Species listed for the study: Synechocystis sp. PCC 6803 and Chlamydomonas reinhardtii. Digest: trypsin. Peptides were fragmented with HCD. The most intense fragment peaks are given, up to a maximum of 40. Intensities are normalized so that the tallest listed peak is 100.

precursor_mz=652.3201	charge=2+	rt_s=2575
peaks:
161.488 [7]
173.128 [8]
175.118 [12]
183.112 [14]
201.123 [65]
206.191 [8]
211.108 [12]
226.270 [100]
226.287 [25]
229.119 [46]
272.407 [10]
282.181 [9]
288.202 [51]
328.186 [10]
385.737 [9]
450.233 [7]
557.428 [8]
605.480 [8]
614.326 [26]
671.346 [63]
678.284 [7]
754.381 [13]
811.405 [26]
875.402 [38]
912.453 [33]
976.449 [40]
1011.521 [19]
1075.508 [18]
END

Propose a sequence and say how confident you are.
EVVTGM(+15.99)GPGGDLR (prob. 0.99)

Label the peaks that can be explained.
y1: 175.118
a2: 201.123
b2-H2O: 211.108
b2: 229.119
y2: 288.202
b3: 328.186
y6: 614.326
y7: 671.346
y8-CH4SO: 754.381
y9-CH4SO: 811.405
y9: 875.402
y10-CH4SO: 912.453
y10: 976.449
y11-CH4SO: 1011.521
y11: 1075.508

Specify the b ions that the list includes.
b2 and b3.

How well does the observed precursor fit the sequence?
Error in ppm: +1.4 (calculated m/z 652.3192).

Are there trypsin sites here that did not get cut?
It has none.